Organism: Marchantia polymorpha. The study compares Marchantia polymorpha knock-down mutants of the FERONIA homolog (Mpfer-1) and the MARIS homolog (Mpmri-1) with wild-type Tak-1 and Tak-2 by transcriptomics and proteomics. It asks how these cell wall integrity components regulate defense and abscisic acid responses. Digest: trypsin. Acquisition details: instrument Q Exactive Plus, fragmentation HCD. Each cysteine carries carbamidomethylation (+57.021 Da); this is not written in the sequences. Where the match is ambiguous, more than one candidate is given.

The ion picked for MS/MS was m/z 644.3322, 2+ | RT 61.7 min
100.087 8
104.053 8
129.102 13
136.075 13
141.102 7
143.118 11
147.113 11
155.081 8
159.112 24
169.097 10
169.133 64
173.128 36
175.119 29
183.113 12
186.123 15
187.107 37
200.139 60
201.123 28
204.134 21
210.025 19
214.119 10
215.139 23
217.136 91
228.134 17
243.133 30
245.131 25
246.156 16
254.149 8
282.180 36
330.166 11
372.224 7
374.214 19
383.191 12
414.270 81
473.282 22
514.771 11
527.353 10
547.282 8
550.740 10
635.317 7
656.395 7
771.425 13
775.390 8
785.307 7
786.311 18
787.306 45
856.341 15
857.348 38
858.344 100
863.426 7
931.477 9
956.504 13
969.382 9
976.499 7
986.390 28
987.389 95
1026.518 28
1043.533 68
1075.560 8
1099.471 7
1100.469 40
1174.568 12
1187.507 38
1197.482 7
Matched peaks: y1 = 147.11; y2 = 204.13; y4 = 414.27; y5 = 527.35; y6 = 656.40; y7 = 771.43; y9 = 956.50; y10 = 1043.53; y11 = 1174.57; b2 = 245.13; y1-H2O = 129.10; y2-H2O = 186.12; y2-NH3 = 187.11; a2 = 217.14; imm(M) = 104.05
Proposed peptides: {"IMSGQDELPLGK": 0.99}
Mods: none; Precursor mass error: -3.3 ppm; Backbone bonds with an ion: 9 of 11; Measured neutral mass: 1286.650 Da; Order not shown by the fragments: G4-Q5, P9-L10